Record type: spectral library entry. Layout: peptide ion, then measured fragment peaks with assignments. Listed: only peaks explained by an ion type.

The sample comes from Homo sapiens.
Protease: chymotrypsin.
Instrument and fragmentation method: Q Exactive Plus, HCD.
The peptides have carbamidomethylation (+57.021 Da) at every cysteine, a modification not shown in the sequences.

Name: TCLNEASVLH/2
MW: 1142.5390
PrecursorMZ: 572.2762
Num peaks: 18
102.055 253 imm. E
110.072 696 imm. H
133.043 175 imm. C(cam)
156.077 999 y1
234.090 322 a2
251.150 61 y2-H2O
262.085 974 b2
269.161 521 y2
315.129 89 internal-NEA
368.230 87 y3
375.170 130 b3
455.261 196 y4
526.299 278 y5
637.329 86 y6-H2O
655.343 196 y6
752.355 70 y7-NH3
769.384 483 y7
882.465 522 y8
How sure: firm

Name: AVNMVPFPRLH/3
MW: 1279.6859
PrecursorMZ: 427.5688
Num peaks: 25
104.053 39 imm. M
110.071 34 imm. H
120.081 74 imm. F
143.118 889 a2
156.076 71 y1
171.112 218 b2
214.118 49 internal-VN
217.133 168 internal-PF-CO
218.095 340 internal-NM-CO
245.127 88 internal-PF
246.090 487 internal-NM
269.159 26 y2
285.155 65 b3
345.159 224 internal-VNM
383.720 172 y6^2
416.192 17 b4
433.256 45 y7^2
498.280 29 internal-PFPR
505.285 53 y4-NH3
522.313 374 y4
611.365 37 internal-PFPRL
669.386 93 y5
749.407 33 y6-NH3
766.433 999 y6
865.504 80 y7
How sure: firm

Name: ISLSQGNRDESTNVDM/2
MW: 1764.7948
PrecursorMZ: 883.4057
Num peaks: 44
104.053 96 imm. M
150.058 436 y1
173.128 457 a2
183.112 239 b2-H2O
186.124 444 internal-NV-CO
201.123 999 b2
214.118 467 internal-NV
215.102 315 internal-VD
216.097 501 internal-SQ
265.085 778 y2
270.145 162 internal-SLS-H2O
288.156 120 internal-SLS
296.196 583 b3-H2O
303.129 170 internal-STN
314.207 143 b3
315.166 123 internal-TNV
329.145 253 internal-NVD
364.154 146 y3
383.229 156 b4-H2O
401.239 141 b4
402.195 106 internal-STNV
430.192 124 internal-TNVD
511.287 98 b5-H2O
550.769 143 b10^2
594.285 131 b11^2
635.803 291 b12-H2O^2
636.295 340 b12-NH3^2
692.828 437 b13-H2O^2
693.325 452 b13-H2O^2+i
701.833 488 b13^2
751.366 396 b14^2
856.459 166 b8
1083.501 112 b10-NH3
1100.531 547 b10
1180.481 99 y10
1187.565 356 b11
1237.511 403 y11
1270.588 139 b12-H2O
1271.582 166 b12-NH3
1288.615 368 b12
1365.563 102 y12
1385.628 95 b13-NH3
1402.657 527 b13
1452.599 245 y13
How sure: firm

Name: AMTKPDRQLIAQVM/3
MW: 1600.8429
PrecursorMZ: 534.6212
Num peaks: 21
101.071 210 imm. Q
104.053 357 imm. M
150.058 999 y1
175.090 211 a2
203.084 179 b2
249.127 191 y2
304.131 68 b3
521.279 209 b9^2
568.818 84 b10-H2O^2
577.819 244 b10^2
604.337 72 b11-H2O^2
613.338 373 b11^2
668.361 73 b12-H2O^2
668.863 76 b12-H2O^2+i
677.368 356 b12^2
723.416 69 internal-PDRQLI
726.904 39 b13^2
1041.540 46 b9
1154.623 50 b10
1225.672 116 b11
1353.718 53 b12
How sure: firm

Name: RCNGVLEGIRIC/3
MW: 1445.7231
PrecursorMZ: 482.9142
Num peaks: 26
102.055 189 imm. E
112.087 53 imm. R-NH3
179.048 172 y1
216.096 81 b3^2
244.605 175 b4^2
292.131 87 y2
294.140 45 b5^2
317.138 43 b2
327.213 72 internal-GIR
431.181 50 b3
440.294 51 internal-GIRI
448.232 132 y3
456.257 65 internal-EGIR
460.207 67 a4
488.202 733 b4
559.276 425 a5
561.320 123 y4
570.248 37 b5-NH3
578.307 96 b10^2
587.271 999 b5
618.338 934 y5
672.358 160 a6
700.354 252 b6
729.366 140 y6-H2O
747.379 633 y6
860.464 361 y7
How sure: firm